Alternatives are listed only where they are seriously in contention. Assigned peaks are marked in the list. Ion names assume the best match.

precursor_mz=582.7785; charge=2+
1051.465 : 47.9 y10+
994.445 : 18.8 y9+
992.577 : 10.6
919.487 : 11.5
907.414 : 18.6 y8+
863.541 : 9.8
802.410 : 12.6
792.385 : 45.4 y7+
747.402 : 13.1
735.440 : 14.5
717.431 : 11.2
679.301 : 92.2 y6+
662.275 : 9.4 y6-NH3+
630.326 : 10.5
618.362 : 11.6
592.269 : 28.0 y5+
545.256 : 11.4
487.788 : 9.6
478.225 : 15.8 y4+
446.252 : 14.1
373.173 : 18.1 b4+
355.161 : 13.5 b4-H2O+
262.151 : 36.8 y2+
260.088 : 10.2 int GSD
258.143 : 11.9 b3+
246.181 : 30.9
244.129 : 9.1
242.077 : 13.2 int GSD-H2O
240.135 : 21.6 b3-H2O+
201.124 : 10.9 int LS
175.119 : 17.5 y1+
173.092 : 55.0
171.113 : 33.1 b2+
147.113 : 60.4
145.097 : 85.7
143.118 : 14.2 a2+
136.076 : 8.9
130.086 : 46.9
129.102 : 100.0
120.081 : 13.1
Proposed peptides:
#1 LGSDLSNSESR (firm, 99%)
Molecular formula: C45H77N15O21; Theoretical neutral mass: 1163.5418 Da; Share of listed intensity explained: 46%; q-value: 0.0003; Organism: Treponema denticola; Residues whose order the peaks leave open: S8-E9

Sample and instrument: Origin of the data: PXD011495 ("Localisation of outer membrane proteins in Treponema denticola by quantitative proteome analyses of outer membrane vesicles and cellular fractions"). The biological material was derived from Treponema denticola ATCC 35405. Sample details: strain: ATCC 35405. Peptides were generated by digestion with trypsin. Instrument: Q Exactive (fragmentation by HCD).